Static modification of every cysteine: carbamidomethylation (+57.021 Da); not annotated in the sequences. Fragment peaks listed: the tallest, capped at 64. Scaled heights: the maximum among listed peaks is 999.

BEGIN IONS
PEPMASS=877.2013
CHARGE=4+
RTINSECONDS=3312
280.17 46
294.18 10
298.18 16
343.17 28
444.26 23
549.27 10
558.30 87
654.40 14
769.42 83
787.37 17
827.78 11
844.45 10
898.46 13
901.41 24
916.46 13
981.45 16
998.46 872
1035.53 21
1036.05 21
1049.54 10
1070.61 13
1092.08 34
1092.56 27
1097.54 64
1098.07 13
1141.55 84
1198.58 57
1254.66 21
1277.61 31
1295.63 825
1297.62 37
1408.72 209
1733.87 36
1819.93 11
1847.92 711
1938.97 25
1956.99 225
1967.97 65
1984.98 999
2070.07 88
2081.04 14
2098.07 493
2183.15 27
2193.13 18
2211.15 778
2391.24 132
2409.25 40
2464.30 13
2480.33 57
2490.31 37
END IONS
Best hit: RADVLVDENEPPRELNHILPTVPNNDNPATR, 99%
Chemical formula: C149H241N47O51 | Monoisotopic mass: 3504.7710 Da | Precursor mass error: +1.5 ppm | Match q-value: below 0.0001 | Protein's organism: Sordaria macrospora | Neutral mass: 3504.776 Da | Order not shown by the fragments: R1-D3, V4-V6, N9-E10, P11-L15, N25-D26, P28-R31
Fragment assignments:
- 280.17: int(PTV-H2O)
- 298.18: int(PTV)
- 343.17: b3
- 444.26: y4
- 549.27: y10 2+
- 558.30: y5
- 654.40: b6
- 769.42: b7
- 787.37: y7
- 898.46: b8
- 901.41: y8
- 998.46: y9
- 1049.54: b18 2+
- 1097.54: y10
- 1141.55: b10
- 1198.58: y11
- 1254.66: b22 2+
- 1277.61: y12-H2O
- 1295.63: y12
- 1408.72: y13
- 1733.87: b15
- 1819.93: a16
- 1847.92: b16
- 1956.99: a17
- 1967.97: b17-NH3
- 1984.98: b17
- 2070.07: a18
- 2081.04: b18-NH3
- 2098.07: b18
- 2183.15: a19
- 2193.13: b19-H2O
- 2211.15: b19
- 2391.24: b21-H2O
- 2409.25: b21
- 2490.31: b22-H2O

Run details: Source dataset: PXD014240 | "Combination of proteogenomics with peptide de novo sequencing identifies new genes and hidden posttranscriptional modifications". Derived from Sordaria macrospora. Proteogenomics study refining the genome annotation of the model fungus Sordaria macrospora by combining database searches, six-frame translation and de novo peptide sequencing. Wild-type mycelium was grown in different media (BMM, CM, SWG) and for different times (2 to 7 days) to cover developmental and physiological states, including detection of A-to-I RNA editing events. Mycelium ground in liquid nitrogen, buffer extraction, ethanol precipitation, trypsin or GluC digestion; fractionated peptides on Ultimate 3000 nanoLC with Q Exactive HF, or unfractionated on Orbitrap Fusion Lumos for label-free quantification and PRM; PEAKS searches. Conditions of this sample: strain: R19027 (wild type); genotype: wild type; genome: PRJNA391581; material: mycelium; time: 7 days; medium: BMM liquid medium; method: trypsin digestion, pH 8. The proteins underwent trypsin digestion.